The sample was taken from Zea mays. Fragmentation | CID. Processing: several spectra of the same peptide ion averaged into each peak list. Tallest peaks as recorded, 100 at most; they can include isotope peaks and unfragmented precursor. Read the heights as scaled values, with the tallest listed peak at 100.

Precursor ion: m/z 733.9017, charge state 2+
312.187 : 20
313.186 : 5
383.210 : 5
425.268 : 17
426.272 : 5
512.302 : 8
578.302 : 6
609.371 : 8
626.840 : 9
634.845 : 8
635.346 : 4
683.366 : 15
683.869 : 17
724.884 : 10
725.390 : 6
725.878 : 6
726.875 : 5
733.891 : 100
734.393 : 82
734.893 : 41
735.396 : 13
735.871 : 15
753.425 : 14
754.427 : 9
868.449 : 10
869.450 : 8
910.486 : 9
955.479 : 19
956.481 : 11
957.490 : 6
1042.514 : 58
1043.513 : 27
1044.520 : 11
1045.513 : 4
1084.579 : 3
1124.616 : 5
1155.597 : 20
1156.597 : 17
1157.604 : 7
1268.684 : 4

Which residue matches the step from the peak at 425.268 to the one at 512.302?
Between the peaks lies a gap of 87.034, matching serine (S), for which the residue mass is 87.032.

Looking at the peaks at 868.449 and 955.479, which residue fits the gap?
The match is serine (S): gap 87.030, residue mass 87.032.

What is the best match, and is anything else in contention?
1) TPIISSDGSILHAR | 99%

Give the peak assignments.
383.210 is y3+; 609.371 is y5+; 753.425 is y7+; 868.449 is y8+; 955.479 is y9+; 1042.514 is y10+; 1155.597 is y11+; 578.302 is y11++; 1268.684 is y12+; 634.845 is y12++; 683.366 is y13++; 312.187 is b3+; 425.268 is b4+; 512.302 is b5+; 1084.579 is b11+; 724.884 is prec-H2O++; 733.891 is prec++; 313.186 is b3+ 13C; 426.272 is b4+ 13C; 635.346 is y12++ 13C; 683.869 is y13++ 13C; 725.390 is prec-H2O++ 13C; 734.393 is prec++ 13C; 734.893 is prec++ 13C2; 735.396 is prec++ 13C3; 754.427 is y7+ 13C; 869.450 is y8+ 13C; 956.481 is y9+ 13C; 957.490 is y9+ 13C2; 1043.513 is y10+ 13C; 1044.520 is y10+ 13C2; 1045.513 is y10+ 13C3; 1156.597 is y11+ 13C; 1157.604 is y11+ 13C2